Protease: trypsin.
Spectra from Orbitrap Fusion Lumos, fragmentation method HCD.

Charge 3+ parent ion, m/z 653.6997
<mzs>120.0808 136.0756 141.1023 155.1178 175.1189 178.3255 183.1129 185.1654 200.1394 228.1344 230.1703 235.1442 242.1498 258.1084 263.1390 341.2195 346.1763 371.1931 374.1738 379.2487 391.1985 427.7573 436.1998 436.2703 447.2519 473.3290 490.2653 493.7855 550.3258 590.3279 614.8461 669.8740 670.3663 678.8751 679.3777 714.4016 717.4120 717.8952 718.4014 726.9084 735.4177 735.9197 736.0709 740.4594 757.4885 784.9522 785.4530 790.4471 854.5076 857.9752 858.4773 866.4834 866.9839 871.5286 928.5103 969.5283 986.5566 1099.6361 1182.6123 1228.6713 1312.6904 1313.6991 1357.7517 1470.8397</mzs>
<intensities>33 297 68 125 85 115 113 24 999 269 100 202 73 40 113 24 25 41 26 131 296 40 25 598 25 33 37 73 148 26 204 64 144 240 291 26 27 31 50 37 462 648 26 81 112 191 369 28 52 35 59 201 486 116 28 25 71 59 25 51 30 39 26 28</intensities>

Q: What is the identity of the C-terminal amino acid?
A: Arginine (R)

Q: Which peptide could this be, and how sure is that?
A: NIYVLQELDNPGAK[TMT6plex]R
Est. probability: 99%
Lower-ranked matches: none close

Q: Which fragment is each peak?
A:
175.1189,y1
757.4885,y5
379.2487,y5++
871.5286,y6
436.2703,y6++
986.5566,y7
493.7855,y7++
1099.6361,y8
550.3258,y8++
1228.6713,y9
614.8461,y9++
678.8751,y10++
735.4177,y11++
784.9522,y12++
866.4834,y13++
228.1344,b2
391.1985,b3
490.2653,b4
740.4594,y5-NH3
854.5076,y6-NH3
427.7573,y6-NH3++
969.5283,y7-NH3
669.8740,y10-H2O++
670.3663,y10-NH3++
726.9084,y11-NH3++
857.9752,y13-NH3++
374.1738,b3-NH3
200.1394,a2
235.1442,YV-CO internal
242.1498,LQ internal
258.1084,QE internal
263.1390,YV internal
341.2195,VLQ internal
371.1931,LQE internal
136.0756,imm Y
230.1703,cleaved tag
679.3777,y10++ isotope
735.9197,y11++ isotope
858.4773,y13-NH3++ isotope

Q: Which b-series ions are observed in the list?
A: b2, b3 and b4.

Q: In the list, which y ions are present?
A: y1, y5, y6, y7, y8, y9, y10, y11, y12 and y13.

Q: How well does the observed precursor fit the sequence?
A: The computed m/z is 653.7002; the error is therefore -0.8 ppm.